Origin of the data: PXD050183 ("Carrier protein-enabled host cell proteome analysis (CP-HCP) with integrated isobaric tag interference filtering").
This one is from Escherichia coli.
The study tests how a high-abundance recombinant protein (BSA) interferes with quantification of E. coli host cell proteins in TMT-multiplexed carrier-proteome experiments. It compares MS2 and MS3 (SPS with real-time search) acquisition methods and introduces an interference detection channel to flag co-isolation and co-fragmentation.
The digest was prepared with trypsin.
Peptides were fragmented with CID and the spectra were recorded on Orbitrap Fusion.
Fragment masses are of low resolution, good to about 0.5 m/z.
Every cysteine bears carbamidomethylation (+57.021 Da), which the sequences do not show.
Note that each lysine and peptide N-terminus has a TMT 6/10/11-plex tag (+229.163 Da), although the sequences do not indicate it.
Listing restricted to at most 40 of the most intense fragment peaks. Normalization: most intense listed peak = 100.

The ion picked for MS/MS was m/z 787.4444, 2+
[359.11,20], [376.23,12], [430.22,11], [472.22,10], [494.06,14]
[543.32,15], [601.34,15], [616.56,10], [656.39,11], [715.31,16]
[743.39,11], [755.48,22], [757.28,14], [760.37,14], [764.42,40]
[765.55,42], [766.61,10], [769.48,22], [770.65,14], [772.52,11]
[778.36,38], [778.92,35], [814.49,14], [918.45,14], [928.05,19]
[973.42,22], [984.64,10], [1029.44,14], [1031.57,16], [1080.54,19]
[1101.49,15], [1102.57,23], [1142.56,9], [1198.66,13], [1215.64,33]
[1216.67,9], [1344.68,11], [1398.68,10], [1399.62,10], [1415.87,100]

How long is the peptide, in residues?
It contains 12 residues.

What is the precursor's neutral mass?
First m/z − 1.00728, then × 2: 1572.874 Da.

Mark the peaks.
{"760.37": "y(7)", "430.22": "y(8)(2+)", "973.42": "y(9)", "1102.57": "y(10)", "1215.64": "y(11)", "359.11": "b(1)", "472.22": "b(2)", "601.34": "b(3)", "715.31": "b(4)", "814.49": "b(5)", "1029.44": "b(7)", "1142.56": "b(8)", "1399.62": "b(11)", "743.39": "y(7)-NH3", "1198.66": "y(11)-NH3", "778.36": "precursor-H2O(2+)", "1216.67": "y(11)+i"}

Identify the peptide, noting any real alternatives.
EIENVTNITGVR (confident)

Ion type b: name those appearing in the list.
b1, b2, b3, b4, b5, b7, b8 and b11.